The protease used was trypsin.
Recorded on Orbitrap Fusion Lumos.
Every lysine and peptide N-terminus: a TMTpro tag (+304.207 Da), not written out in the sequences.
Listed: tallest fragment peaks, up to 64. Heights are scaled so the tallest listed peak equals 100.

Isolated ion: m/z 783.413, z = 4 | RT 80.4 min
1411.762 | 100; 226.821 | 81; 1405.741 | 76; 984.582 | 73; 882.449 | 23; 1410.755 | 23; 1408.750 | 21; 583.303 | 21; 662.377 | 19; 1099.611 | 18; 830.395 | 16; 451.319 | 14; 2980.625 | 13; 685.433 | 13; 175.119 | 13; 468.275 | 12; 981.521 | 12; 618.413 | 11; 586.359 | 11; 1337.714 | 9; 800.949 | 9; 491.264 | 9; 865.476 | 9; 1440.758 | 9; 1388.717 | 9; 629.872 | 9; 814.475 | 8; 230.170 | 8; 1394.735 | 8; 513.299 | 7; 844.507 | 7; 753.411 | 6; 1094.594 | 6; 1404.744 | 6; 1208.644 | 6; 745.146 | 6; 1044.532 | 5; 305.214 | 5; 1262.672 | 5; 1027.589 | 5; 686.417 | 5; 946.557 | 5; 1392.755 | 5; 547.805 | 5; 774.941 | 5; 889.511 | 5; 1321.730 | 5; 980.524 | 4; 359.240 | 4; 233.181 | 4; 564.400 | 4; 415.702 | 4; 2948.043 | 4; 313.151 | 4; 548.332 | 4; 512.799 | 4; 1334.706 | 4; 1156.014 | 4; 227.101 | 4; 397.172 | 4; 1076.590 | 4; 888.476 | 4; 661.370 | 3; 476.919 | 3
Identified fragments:
y1	175.119
intact tag	305.214
y7 2+	415.702
b7 2+	586.359
b8 2+	629.872
b3-H2O	685.433
b9 2+	686.417
b11 2+	800.949
y7	830.395
b12 2+	865.476
y9	1044.532
b16 2+	1094.594
Sequence: RLENLLQSINDEQTQTLPSDELNR (highly likely, 90%)
Formula: C125[13C]7H221N37[15N]2O48
Monoisotopic mass: 3129.6227 Da
Explained intensity: 13%
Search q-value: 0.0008
Another precursor seems to contribute: YDGIEVLNLAR [z=2] - y3 359.240, b2 583.303, b4 753.411, y7 814.475, b5 882.449, b6 981.521, y9 984.582, y10 1099.611, b8 1208.644, b9 1321.730